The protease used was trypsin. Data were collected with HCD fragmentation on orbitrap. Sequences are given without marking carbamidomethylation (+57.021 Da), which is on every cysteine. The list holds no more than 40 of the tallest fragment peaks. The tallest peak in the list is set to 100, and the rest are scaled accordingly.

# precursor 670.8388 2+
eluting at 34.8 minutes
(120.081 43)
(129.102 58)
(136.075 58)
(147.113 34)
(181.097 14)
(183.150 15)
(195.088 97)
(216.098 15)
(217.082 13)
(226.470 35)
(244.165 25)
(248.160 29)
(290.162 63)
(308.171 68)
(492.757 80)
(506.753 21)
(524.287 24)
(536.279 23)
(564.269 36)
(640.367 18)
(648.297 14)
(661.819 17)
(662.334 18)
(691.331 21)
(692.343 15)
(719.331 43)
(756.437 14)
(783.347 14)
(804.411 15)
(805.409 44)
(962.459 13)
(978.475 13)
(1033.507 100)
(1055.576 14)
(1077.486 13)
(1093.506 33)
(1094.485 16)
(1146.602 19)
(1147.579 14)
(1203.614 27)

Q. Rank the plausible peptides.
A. HGLPMPTIMDTK
Conf.: 0.99

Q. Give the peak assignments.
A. 129.102 -> y_1-H2O, 147.113 -> y_1, 195.088 -> b_2, 217.082 -> internal DT, 248.160 -> y_2, 290.162 -> b_3-H2O, 308.171 -> b_3, 662.334 -> precursor-NH3++, 691.331 -> y_6-NH3, 805.409 -> y_7, 978.475 -> b_9, 1033.507 -> y_9, 1093.506 -> b_10, 1146.602 -> y_10, 1203.614 -> y_11

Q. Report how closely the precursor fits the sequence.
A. The error is +0.2 ppm, given a calculated m/z of 670.8387.

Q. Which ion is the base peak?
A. The peak at m/z 1033.507 is assigned to y_9, which represents the last 9 residues (PMPTIMDTK), charge 1+.

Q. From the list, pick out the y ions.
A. y1, y2, y7, y9, y10 and y11.